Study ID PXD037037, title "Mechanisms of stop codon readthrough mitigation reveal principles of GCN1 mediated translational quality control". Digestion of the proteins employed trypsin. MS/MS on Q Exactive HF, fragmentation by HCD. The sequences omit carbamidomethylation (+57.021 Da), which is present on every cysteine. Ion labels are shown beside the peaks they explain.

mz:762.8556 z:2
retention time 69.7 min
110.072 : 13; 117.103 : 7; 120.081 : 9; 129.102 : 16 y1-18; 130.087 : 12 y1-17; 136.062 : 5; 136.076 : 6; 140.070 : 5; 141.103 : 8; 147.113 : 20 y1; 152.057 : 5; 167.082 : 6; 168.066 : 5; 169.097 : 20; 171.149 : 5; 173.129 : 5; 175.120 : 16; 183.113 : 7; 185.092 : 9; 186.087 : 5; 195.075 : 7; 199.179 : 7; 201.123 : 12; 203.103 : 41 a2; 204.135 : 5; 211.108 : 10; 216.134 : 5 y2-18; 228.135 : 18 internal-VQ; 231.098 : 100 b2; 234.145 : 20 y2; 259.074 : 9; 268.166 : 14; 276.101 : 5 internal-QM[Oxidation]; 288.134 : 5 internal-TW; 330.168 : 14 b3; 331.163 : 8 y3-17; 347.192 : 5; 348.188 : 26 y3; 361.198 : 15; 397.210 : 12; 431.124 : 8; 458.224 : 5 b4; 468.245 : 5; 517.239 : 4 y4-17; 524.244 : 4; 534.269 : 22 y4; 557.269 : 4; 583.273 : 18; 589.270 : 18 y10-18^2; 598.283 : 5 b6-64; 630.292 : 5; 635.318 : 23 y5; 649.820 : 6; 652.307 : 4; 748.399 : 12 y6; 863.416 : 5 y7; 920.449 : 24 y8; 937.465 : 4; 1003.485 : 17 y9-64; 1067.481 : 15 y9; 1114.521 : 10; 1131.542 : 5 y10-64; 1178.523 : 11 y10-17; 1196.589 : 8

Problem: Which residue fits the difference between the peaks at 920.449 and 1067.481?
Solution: The observed gap, 147.032, agrees with the residue mass of methionine (M) with oxidation, 147.035.

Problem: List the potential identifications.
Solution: TEVQM[Oxidation]GDITWNSK
Estimated probability: 0.99

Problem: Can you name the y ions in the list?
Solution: y1, y2, y3, y4, y5, y6, y7, y8 and y9.

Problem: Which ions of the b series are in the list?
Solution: b2, b3 and b4.

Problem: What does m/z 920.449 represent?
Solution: m/z 920.449 = y8; the last 8 residues (GDITWNSK), charge 1+.

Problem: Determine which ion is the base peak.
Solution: At m/z 231.098 the ion is b2, which denotes the first 2 residues (TE), charge 1+.